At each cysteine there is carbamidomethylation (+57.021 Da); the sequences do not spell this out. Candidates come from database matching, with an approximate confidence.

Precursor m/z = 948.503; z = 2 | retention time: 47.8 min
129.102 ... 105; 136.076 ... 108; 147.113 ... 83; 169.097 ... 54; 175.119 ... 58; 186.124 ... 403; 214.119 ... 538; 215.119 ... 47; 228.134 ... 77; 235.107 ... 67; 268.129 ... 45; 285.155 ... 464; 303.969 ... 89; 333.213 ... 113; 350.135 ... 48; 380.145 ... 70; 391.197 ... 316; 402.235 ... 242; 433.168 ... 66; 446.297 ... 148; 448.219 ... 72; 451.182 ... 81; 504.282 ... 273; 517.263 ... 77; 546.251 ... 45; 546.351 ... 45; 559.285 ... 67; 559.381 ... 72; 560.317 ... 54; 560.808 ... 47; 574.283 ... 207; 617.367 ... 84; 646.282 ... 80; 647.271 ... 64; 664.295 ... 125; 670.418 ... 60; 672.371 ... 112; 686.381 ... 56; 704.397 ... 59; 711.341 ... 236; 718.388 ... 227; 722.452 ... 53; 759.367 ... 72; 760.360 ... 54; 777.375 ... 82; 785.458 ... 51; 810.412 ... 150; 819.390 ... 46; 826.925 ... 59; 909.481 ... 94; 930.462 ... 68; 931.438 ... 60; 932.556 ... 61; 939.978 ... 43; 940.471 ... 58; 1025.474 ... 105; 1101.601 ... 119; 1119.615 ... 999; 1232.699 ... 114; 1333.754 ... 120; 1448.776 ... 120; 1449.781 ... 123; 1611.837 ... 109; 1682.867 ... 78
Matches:
1. NVAYDTLPIVVHGN(deam)GPTK: firm, 99%
Chemical formula: C85H134N22O27
Bonds covered: 13 of 17
From protein: Multifunctional procollagen lysine hydroxylase and glycosyltransferase LH3 (PLOD3, O60568)
Residues: 242-259
Measured neutral mass: 1894.991 Da
Identified fragments: 129.102 [y1-H2O] | 136.076 [imm. Y] | 147.113 [y1] | 186.124 [a2] | 214.119 [b2] | 235.107 [int. AY] | 268.129 [b3-NH3] | 285.155 [b3] | 350.135 [int. AYD] | 380.145 [int. YDT] | 402.235 [y4] | 448.219 [b4] | 451.182 [int. AYDT] | 517.263 [y5] | 560.317 [y11^2] | 574.283 [y6] | 646.282 [b6-H2O] | 647.271 [b6-NH3] | 664.295 [b6] | 711.341 [y7] | 759.367 [b7-H2O] | 777.375 [b7] | 810.412 [y8] | 909.481 [y9] | 939.978 [precursor-NH3^2] | 1101.601 [y11-H2O] | 1119.615 [y11] | 1232.699 [y12] | 1333.754 [y13] | 1448.776 [y14] | 1449.781 [y14 iso1] | 1611.837 [y15] | 1682.867 [y16]

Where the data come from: Sample source (organism): Homo sapiens. Sample conditions: strain: RD cell line; EV-A71 strain H; material: cells; medium: DMEM with 2% FBS; treatment: EV-A71 infection + vehicle (PBS); dose: MOI 0.01; time: 24 h. Cleavage enzyme: trypsin. Fragment spectra were generated by HCD and measured on Q Exactive HF.